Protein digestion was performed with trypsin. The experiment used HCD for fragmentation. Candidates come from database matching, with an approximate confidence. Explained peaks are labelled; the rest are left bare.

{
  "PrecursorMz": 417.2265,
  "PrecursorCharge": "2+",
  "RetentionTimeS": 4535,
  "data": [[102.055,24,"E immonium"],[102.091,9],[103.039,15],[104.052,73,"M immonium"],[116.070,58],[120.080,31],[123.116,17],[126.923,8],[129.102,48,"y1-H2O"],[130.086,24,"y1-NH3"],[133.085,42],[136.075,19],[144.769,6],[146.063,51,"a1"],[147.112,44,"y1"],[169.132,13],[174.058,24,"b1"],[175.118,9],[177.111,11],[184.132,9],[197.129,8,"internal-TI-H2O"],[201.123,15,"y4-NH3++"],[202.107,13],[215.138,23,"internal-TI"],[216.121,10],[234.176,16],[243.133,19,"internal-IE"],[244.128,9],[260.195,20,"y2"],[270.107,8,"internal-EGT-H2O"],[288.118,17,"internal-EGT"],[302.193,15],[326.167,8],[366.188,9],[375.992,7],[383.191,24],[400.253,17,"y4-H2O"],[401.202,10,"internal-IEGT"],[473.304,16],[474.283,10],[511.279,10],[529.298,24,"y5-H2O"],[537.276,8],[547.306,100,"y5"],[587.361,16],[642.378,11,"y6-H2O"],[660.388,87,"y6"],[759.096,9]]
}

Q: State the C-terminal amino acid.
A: Residue: lysine (K).

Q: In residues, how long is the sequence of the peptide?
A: A total of 7 residues.

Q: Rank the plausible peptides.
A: (+42.01)-MIEGTIK, high, 95%

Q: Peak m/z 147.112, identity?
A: The m/z 147.112 peak is y1, meaning the last residue (K), charge 1+.

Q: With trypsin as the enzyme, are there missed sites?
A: There are none.

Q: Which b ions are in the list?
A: b1.